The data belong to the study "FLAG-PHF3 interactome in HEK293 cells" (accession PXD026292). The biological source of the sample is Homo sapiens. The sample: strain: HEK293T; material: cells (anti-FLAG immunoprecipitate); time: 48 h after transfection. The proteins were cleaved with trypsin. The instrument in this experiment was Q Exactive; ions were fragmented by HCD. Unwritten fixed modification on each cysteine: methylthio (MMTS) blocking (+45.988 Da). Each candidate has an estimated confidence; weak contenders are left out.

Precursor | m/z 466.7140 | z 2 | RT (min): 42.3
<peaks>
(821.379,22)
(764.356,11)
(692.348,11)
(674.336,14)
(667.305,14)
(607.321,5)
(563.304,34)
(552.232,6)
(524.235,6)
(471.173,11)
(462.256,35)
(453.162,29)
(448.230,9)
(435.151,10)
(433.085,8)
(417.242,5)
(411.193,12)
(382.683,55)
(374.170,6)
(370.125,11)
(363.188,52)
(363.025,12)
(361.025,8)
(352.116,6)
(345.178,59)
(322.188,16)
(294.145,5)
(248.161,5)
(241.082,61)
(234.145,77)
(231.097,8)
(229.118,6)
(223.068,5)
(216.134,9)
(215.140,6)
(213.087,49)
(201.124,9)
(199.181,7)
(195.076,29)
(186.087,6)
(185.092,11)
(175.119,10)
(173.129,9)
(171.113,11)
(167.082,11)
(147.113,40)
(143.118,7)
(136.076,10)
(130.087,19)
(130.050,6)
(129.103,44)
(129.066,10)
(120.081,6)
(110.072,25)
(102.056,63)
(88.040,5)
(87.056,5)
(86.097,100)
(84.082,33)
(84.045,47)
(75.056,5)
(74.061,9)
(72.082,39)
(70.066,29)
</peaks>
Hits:
* [-17.0265]-QEETVESK [99%]
Mods: cyclisation to pyroglutamate on the N-terminus
Chemical formula: C38H61N9O18
Calculated mass: 931.4135 Da
Cleavages seen: 6 of 7
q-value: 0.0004
Protein match: PHD finger protein 3 (PHF3, Q92576)
Position in protein: 1582-1589
Species: Homo sapiens
Ion assignments:
y1+ 147.11
y2+ 234.15
y3+ 363.19
y4+ 462.26
y5+ 563.30
y6+ 692.35
b2+ 241.08
b3+ 370.13
b4+ 471.17
y1-H2O+ 129.10
y1-NH3+ 130.09
y2-H2O+ 216.13
y3-H2O+ 345.18
y6-H2O+ 674.34
b2-H2O+ 223.07
b3-H2O+ 352.12
b4-H2O+ 453.16
b5-H2O+ 552.23
a1+ 84.05
a2+ 213.09
internal TV-CO 173.13
internal TV 201.12
internal VE 229.12
internal ET 231.10
V immonium 72.08
T immonium 74.06
K-NH3 immonium 84.08
E immonium 102.06